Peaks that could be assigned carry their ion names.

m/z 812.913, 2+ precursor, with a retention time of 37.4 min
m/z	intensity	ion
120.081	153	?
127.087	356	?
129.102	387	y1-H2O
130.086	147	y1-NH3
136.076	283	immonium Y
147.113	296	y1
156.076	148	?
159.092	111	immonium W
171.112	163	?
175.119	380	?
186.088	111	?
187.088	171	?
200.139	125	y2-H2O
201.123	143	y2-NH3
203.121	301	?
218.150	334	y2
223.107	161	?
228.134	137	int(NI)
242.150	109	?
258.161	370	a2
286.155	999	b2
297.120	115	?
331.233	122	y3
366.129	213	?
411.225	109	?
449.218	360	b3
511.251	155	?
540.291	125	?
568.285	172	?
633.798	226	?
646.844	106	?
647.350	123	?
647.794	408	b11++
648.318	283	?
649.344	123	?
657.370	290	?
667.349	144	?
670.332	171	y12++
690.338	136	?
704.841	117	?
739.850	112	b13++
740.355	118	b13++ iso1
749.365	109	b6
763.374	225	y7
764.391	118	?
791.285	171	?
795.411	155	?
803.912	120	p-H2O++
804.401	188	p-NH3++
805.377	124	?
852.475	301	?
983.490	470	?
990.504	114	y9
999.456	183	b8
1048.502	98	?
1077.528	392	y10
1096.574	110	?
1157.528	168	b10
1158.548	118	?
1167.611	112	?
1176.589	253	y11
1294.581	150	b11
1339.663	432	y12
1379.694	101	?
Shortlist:
  VWYVSNIDGTHIAK plus a sodium ion in place of a proton (+21.982 Da), site not determined (probable)
Source protein: Glucose-6-phosphate isomerase (GPI, P06744)
Location: 181-194
Organism: Homo sapiens
Neutral mass: 1623.811 Da

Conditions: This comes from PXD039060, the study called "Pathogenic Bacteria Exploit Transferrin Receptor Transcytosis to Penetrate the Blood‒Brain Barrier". Organism(s): Homo sapiens. Sample details: strain: HBMEC (human brain microvascular endothelial cells). The proteins were cleaved with trypsin. Instrument used: Q Exactive HF. Fragmentation used: HCD.